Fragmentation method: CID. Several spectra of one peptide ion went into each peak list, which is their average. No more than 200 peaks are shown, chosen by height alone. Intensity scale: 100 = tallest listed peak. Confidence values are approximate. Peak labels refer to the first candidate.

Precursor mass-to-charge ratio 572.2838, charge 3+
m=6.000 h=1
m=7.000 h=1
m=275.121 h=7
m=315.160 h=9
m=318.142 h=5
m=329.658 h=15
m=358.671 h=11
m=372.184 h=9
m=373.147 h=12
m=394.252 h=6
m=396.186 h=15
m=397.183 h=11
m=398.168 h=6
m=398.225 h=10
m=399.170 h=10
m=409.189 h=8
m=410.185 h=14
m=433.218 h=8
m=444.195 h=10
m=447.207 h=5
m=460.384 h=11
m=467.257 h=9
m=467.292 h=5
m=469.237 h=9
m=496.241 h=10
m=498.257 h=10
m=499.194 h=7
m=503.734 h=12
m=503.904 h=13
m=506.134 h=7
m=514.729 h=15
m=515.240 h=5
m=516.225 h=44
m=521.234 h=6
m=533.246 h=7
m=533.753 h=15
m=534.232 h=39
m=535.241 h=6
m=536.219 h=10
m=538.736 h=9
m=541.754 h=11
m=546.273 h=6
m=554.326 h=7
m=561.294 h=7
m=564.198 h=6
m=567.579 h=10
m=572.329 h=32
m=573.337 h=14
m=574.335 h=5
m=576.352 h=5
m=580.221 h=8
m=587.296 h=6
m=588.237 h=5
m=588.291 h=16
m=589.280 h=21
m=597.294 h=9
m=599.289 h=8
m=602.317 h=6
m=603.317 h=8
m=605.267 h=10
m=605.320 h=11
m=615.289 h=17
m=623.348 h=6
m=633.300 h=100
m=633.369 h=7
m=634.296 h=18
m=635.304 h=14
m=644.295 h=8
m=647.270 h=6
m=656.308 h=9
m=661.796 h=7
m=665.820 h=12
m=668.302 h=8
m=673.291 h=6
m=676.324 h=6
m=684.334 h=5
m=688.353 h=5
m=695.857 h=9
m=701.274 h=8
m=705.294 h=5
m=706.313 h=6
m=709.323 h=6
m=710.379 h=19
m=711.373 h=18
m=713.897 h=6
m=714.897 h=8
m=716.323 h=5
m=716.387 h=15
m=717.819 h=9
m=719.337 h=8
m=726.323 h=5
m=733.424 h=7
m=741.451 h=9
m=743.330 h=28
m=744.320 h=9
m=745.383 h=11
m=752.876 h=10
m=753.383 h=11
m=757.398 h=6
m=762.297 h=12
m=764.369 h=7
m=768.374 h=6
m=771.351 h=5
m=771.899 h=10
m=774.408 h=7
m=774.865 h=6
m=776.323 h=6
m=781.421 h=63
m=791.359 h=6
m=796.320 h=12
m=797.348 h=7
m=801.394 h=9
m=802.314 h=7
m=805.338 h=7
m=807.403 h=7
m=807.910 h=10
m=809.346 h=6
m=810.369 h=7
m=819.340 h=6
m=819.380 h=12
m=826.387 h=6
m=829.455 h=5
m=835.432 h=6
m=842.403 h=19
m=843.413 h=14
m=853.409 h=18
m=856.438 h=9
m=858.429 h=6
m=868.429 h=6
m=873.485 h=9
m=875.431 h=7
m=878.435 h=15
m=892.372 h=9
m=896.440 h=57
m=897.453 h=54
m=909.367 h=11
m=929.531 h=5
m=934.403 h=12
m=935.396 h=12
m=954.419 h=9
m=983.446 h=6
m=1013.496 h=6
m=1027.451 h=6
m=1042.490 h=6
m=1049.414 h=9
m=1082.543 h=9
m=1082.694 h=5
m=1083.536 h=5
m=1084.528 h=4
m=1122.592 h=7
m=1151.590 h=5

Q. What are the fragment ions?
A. 623.348 = y5, 710.379 = y6 +S, 781.421 = y7 +A, 896.440 = y8 +D, 541.754 = y9^2 +W, 275.121 = b2 +HH, 534.232 = b5 +GTT, 633.300 = b6 +V, 819.380 = b7 +W, 410.185 = b7^2, 934.403 = b8 +D, 661.796 = b12^2, 878.435 = y8-H2O, 533.246 = y9-NH3^2, 516.225 = b5-H2O, 615.289 = b6-H2O, 726.323 = b13-H2O^2, 318.142 = internal-SMV, 373.147 = internal-WDA, 397.183 = internal-HGTT, 535.241 = b5 iso1, 634.296 = b6 iso1, 635.304 = b6 iso2, 897.453 = y8 iso1, 935.396 = b8 iso1

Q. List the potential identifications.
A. HHGTTVWDASMVFVK - high